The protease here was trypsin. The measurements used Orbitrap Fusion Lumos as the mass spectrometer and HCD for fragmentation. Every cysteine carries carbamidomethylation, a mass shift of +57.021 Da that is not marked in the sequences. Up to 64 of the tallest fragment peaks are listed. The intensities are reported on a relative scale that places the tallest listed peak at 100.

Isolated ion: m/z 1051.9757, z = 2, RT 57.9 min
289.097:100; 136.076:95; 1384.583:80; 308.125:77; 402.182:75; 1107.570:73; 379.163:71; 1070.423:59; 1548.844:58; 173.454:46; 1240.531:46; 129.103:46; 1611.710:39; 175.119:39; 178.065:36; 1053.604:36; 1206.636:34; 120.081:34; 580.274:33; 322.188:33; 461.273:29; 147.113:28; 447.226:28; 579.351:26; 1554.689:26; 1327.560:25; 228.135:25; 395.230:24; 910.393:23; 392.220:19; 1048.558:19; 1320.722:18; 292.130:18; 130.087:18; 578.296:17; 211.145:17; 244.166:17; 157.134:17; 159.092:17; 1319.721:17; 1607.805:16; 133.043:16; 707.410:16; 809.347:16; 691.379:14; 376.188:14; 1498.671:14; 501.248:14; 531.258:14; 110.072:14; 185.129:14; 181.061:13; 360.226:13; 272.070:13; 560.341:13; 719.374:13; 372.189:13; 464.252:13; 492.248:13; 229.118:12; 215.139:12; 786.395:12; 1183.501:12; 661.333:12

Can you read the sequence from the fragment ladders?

The precursor m/z of 1051.9757 at charge 2+ translates to a neutral mass of 2101.937 Da.

Series: y; read from: C-terminus; start: water plus a proton (19.018):
y1 175.119: +156.101 = R
y2 322.188: +147.069 = F
y4 580.274: +258.086 = maybe E + E
y6 809.347: +229.073 = a gap (could be D + N, in either order)
y7 910.393: +101.046 = T
y8 1070.423: +160.030 = C(+57.02)
y9 1183.501: +113.078 = L/I
y10 1240.531: +57.030 = G
y11 1327.560: +87.029 = S
y12 1384.583: +57.023 = G
y14 1554.689: +170.106 = a gap (could be A + V, or G + L/I, in either order)
y15 1611.710: +57.021 = G
From the last y ion to the intact peptide (MH+): 491.23 = unidentified residues

Beginning at a proton (1.007), read the b ions from the N-terminus:
b? 308.125: +307.118 = a gap (could be C(+57.02) + F, in either order)
b? 379.163: +71.038 = A
b? 492.248: +113.085 = L/I
b? 719.374: +227.126 = a gap (could be A + R, or L/I + N, or Q + V, in either order)

That gives [307.118 Da]ALG[170.106 Da]GSGLCT[229.073 Da][258.086 Da]FR; these steps do not settle the rest. Each L may be isoleucine.

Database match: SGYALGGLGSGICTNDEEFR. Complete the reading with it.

The gap of 307.118 is SGY, calculated 307.117.
The gap of 170.106 is GL, calculated 170.106.
The gap of 229.073 is ND, calculated 229.070.
The gap of 258.086 is EE, calculated 258.085.
Peptide mass: 2101.937 Da (calculated).

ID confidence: high
Peak assignments:
ion	m/z
imm(Y)	136.08
y12	1384.58
b3	308.13
b4	379.16
y8	1070.42
y10	1240.53
y15	1611.71
y1	175.12
imm(F)	120.08
y4	580.27
y2	322.19
y14	1554.69
y11	1327.56
int. LGG	228.14
y7	910.39
int. GYA	292.13
int. AL-CO	157.13
imm(C(cam))	133.04
y6	809.35
a8	691.38
b6-H2O	531.26
int. AL	185.13
b8	719.37
a5	464.25
b5	492.25
y9	1183.50